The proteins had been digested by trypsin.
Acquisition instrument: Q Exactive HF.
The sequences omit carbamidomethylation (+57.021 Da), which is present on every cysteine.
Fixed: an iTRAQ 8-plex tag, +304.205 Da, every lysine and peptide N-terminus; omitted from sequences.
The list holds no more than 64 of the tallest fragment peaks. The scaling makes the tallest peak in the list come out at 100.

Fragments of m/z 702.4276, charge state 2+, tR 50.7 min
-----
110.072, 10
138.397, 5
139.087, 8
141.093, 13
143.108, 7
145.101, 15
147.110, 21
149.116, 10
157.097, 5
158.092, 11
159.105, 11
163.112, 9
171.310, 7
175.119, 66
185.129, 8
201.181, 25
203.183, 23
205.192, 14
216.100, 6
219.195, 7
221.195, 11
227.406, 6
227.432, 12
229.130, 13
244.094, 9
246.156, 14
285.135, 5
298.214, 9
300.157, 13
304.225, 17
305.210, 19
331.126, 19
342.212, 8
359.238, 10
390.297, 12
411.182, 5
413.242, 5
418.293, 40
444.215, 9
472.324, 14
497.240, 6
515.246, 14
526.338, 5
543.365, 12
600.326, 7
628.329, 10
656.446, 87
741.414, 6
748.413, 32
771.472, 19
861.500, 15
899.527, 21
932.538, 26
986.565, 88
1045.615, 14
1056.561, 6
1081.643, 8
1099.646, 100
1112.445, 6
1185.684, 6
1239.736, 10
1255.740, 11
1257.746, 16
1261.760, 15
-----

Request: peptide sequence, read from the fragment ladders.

For precursor m/z 702.4276 and charge 2+: neutral mass 1402.841 Da.

y series, read from the C-terminus, starting from water plus a proton (19.018):
y1 175.119: +156.101 = R
y2 246.156: +71.037 = A
y3 359.238: +113.082 = L/I
y4 472.324: +113.086 = L/I
y5 543.365: +71.041 = A
y6 656.446: +113.081 = L/I
y7 771.472: +115.026 = D
y8 899.527: +128.055 = Q
y9 986.565: +87.038 = S
Whole peptide (MH+) minus the last y ion: 417.28 = L/I with the terminal +304.21

The b series is read from the N-terminus and starts from a proton (1.007):
b1 418.293: +417.286 = L/I with the terminal +304.21
b 748.413: +330.120 = a stretch that the mass alone does not identify
b 861.500: +113.087 = L/I
b 932.538: +71.038 = A
b 1045.615: +113.077 = L/I
From: last b ion; to: whole peptide (MH+ - H2O); difference: 340.22 = a stretch that the mass alone does not identify

matched_peptide = ISQDLALIAR; calculated_mass = 1402.845 Da. The steps do not tell L from I, so the letters chosen there are not shown by the ladders.

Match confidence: very high, 99%
Identified fragments: {"y9": 986.565, "y6": 656.446, "y1": 175.119, "b1": 418.293, "b4": 748.413, "b6": 932.538, "y8": 899.527, "y7": 771.472, "int. SQD": 331.126, "b5": 861.500, "y2": 246.156, "b7": 1045.615, "y4": 472.324, "int. DLA": 300.157, "y2-NH3": 229.130, "y5": 543.365, "a1": 390.297, "y1-NH3": 158.092, "y3": 359.238, "int. LAL": 298.214, "int. QD": 244.094, "y3-NH3": 342.212, "int. LA": 185.129, "int. SQ": 216.100, "y5-NH3": 526.338, "int. DLAL": 413.242}